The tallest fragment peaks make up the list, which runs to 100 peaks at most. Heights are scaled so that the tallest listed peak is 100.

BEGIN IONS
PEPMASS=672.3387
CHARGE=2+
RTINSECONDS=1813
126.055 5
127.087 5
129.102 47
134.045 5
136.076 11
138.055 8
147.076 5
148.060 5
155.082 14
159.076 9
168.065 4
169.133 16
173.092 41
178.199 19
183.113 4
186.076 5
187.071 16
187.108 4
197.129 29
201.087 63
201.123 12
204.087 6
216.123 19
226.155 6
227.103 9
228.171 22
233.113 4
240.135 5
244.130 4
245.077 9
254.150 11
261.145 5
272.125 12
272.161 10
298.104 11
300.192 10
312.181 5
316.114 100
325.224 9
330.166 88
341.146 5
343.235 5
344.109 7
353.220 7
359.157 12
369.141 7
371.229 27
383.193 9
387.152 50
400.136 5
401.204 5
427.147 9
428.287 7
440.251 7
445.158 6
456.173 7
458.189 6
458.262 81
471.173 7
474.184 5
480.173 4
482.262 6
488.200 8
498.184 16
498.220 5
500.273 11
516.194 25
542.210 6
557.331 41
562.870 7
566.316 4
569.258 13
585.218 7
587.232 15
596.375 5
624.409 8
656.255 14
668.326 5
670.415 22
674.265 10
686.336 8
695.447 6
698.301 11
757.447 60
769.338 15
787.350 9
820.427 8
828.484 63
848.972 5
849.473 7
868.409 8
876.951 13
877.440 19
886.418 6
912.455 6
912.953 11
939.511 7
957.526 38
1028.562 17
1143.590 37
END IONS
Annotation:
m/z 134.045: y1
m/z 159.076: int AS
m/z 169.133: int PV-CO
m/z 173.092: a2
m/z 183.113: int SI-H2O
m/z 187.071: int DA
m/z 197.129: int PV
m/z 201.087: b2
m/z 201.123: int SI
m/z 226.155: int KP
m/z 228.171: int VK
m/z 233.113: y2
m/z 245.077: int ED
m/z 254.150: int ASI-H2O
m/z 272.125: int AEA
m/z 272.161: int ASI
m/z 298.104: b3-H2O
m/z 300.192: int SIV
m/z 316.114: b3
m/z 325.224: int VKP
m/z 330.166: y3
m/z 359.157: a4
m/z 369.141: b4-H2O
m/z 371.229: int ASIV
m/z 387.152: b4
m/z 401.204: int EASI
m/z 428.287: int SIVK
m/z 440.251: y4-H2O
m/z 445.158: int EDAE
m/z 458.262: y4
m/z 488.200: a5
m/z 498.184: b5-H2O
m/z 516.194: b5
m/z 557.331: y5
m/z 587.232: b6
m/z 656.255: b7-H2O
m/z 670.415: y6
m/z 674.265: b7
m/z 757.447: y7
m/z 769.338: b8-H2O
m/z 787.350: b8
m/z 828.484: y8
m/z 868.409: b9-H2O
m/z 886.418: b9
m/z 939.511: y9-H2O
m/z 957.526: y9
m/z 1028.562: y10
m/z 1143.590: y11
Top hit: AEDAEASIVKPVD (99%)
Modified residues: none; Elemental formula: C57H94N14O23; Theoretical neutral mass: 1342.6616 Da; Protein match: folate gamma-glutamyl hydrolase (LOC112294850, A0A2K1J2N2); Residues: 160-172

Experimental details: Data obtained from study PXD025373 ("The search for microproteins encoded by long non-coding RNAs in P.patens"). The origin of the sample is Physcomitrium patens. Conditions of this sample: material: gametophore; extract: endogenous peptides. Prep note: protease digestion skipped. Instrument: Q Exactive HF (fragmentation by HCD).